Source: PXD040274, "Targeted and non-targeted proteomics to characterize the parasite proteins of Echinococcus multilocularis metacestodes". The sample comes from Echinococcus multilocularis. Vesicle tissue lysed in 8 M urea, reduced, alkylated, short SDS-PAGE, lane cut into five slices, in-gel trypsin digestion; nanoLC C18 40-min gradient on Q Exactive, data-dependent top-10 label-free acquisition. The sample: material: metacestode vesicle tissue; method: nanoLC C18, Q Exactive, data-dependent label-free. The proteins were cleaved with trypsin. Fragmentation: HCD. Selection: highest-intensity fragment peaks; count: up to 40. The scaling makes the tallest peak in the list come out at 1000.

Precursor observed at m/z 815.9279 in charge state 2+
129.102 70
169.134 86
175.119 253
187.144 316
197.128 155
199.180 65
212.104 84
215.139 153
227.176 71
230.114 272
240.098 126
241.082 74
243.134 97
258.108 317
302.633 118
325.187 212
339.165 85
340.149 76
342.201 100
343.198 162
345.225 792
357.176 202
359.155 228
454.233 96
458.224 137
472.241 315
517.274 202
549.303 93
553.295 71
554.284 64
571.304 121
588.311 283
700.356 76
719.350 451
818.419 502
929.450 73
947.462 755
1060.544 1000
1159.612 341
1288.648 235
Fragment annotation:
175.119 y1+ +R
345.225 y3+ +GL
517.274 y5+ +GD
588.311 y6+ +A
719.350 y7+ +M
818.419 y8+ +V
947.462 y9+ +E
1060.544 y10+ +I
1159.612 y11+ +V
1288.648 y12+ +E
215.139 b2+ +LT
343.198 b3+ +Q
472.241 b4+ +E
571.304 b5+ +V
929.450 y9-H2O+
197.128 b2-H2O+
325.187 b3-H2O+
454.233 b4-H2O+
553.295 b5-H2O+
554.284 b5-NH3+
187.144 a2+
212.104 int TQ-H2O
230.114 int TQ
240.098 int QE-H2O
243.134 int IE
258.108 int QE
339.165 int QEV-H2O
342.201 int EVI
357.176 int QEV
359.155 int TQE
458.224 int TQEV
Peptide candidates:
1. LTQEVIEVMAGDGLR (very high)
Modifications: none; Monoisotopic mass: 1629.8396 Da; Precursor mass error: +1.0 ppm; Matched intensity: 92%; Bond coverage: 11 of 14; Observed mass: 1629.841 Da; Order not shown by the fragments: L1-T2, G11-D12, G13-L14